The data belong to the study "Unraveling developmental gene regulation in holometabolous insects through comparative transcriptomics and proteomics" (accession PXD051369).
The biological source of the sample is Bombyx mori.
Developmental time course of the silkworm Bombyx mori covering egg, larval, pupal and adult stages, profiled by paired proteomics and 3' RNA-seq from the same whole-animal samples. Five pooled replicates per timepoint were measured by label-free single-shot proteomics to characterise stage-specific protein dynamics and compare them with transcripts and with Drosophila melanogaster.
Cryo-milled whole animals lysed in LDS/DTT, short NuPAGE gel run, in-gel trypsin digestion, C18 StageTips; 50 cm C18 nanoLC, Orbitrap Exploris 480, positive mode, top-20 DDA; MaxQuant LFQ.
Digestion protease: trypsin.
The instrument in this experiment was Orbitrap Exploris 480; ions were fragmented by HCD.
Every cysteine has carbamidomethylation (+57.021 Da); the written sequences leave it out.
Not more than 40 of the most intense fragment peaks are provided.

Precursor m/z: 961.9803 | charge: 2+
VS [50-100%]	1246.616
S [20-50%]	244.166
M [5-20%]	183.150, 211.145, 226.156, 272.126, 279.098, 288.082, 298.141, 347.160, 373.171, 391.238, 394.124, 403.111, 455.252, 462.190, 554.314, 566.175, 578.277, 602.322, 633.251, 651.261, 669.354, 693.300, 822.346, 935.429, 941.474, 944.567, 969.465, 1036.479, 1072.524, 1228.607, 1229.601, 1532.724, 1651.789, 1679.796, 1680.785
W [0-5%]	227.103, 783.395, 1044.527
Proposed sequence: (ac)-FSNWREPIPEAYFPK
ID confidence: 0.30
Next best: -
Fragment assignments:
y2	244.166
y3	391.238
b8	1072.524
b12	1532.724
b13	1679.796
y2-H2O	226.156
a8	1044.527
a13	1651.789
b13 isotope	1680.785